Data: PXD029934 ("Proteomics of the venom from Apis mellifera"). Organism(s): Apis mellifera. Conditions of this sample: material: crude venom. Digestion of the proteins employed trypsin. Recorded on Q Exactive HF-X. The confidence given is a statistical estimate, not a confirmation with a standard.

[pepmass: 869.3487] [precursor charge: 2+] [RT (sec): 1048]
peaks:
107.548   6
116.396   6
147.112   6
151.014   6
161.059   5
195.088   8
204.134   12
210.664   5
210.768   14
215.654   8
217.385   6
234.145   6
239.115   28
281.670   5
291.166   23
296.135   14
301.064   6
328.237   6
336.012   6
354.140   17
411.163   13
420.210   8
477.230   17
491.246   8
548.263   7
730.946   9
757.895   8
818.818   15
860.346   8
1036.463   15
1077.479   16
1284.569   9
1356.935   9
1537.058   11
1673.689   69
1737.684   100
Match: THDM(ox)C(cam)PDVMSAGE(cam)SK, tentative / THDM(ox)C(cam)PDVMSAGESK(cam), speculative / THDM(ox)C(cam)PD(cam)VMSAGESK, speculative
Fragment assignments for the leading candidate:
mz,ion
147.112,y1
234.145,y2
239.115,b2
354.140,b3
420.210,y3
477.230,y4
548.263,y5
818.818,y14++
860.346,precursor-H2O++
1077.479,y10
1737.684,precursor